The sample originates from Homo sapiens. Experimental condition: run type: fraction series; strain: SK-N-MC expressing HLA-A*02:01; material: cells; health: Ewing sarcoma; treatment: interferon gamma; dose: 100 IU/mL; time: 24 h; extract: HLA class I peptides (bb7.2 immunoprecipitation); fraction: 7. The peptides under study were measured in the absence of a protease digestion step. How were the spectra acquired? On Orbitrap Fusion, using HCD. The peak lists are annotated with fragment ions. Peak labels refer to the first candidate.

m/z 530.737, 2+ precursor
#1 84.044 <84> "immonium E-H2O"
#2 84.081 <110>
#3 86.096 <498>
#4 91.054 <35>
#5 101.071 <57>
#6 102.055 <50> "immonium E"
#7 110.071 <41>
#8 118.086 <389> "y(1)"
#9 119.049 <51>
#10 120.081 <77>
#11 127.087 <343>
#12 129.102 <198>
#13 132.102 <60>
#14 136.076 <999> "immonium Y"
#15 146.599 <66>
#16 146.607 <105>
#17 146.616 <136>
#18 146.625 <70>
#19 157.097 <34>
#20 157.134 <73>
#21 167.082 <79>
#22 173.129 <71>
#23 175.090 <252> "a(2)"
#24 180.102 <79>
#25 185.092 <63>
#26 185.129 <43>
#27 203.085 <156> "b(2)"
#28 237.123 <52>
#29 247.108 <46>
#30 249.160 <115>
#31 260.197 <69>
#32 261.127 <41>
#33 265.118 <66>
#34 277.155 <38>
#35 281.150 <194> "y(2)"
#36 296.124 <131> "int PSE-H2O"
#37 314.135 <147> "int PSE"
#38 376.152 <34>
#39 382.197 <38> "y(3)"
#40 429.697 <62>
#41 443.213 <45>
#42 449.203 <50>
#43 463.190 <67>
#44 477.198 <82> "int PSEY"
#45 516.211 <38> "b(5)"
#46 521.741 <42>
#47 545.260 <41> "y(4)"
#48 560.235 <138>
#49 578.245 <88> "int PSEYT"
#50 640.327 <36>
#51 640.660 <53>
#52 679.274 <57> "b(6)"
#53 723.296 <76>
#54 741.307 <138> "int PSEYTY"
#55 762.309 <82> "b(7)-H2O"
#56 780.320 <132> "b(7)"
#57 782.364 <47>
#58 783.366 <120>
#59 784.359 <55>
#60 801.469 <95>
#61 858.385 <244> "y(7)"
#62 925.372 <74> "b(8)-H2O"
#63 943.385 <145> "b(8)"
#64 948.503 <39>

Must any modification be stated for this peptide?
Modifications to report: none.

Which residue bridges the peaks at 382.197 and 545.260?
Peak-to-peak difference 163.063; matches tyrosine (Y), residue mass 163.063.

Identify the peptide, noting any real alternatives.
{"AMPSEYTYV": "near certain, 99%"}